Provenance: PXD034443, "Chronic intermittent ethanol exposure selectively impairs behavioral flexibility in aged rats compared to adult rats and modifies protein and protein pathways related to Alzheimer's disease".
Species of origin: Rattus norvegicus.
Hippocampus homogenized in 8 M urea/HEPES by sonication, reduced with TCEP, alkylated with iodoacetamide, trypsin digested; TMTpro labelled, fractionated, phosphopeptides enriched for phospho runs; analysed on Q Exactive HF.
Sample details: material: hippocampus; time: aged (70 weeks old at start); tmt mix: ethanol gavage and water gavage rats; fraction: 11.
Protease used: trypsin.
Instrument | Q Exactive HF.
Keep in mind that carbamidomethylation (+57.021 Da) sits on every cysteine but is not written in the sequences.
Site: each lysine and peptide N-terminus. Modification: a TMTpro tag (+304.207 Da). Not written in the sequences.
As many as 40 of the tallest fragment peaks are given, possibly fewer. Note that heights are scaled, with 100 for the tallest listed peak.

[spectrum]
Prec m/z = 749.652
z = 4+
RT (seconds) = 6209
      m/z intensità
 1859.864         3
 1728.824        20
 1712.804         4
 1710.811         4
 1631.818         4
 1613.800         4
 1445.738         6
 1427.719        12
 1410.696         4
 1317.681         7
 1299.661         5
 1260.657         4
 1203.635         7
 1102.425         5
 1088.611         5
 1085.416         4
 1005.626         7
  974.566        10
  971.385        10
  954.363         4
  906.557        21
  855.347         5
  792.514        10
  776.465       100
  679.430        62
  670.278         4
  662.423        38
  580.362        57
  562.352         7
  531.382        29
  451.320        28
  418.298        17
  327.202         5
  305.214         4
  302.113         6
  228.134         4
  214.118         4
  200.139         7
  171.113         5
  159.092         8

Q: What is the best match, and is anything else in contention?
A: LLMNPTNDGGQWDMLVNIVEK [99%]

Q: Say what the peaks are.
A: {"y(1)": 451.32, "y(2)": 580.36, "y(3)": 679.43, "y(4)": 792.51, "y(5)": 906.56, "y(6)": 1005.63, "b(1)": 418.30, "b(2)": 531.38, "b(3)": 662.42, "b(4)": 776.47, "b(6)": 974.57, "b(7)": 1088.61, "b(8)": 1203.64, "b(9)": 1260.66, "b(10)": 1317.68, "b(11)": 1445.74, "b(12)": 1631.82, "y(2)-H2O": 562.35, "b(10)-H2O": 1299.66, "b(11)-H2O": 1427.72, "b(12)-H2O": 1613.80, "b(13)-H2O": 1728.82, "b(14)-H2O": 1859.86, "internal-NI-CO": 200.14, "internal-VN": 214.12, "internal-NI": 228.13, "internal-WD": 302.11, "internal-LVN": 327.20, "imm(W)": 159.09, "whole tag": 305.21}

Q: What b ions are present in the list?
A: b1, b2, b3, b4, b6, b7, b8, b9, b10, b11 and b12.

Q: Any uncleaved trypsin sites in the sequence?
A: It has none.

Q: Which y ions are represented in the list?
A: y1, y2, y3, y4, y5 and y6.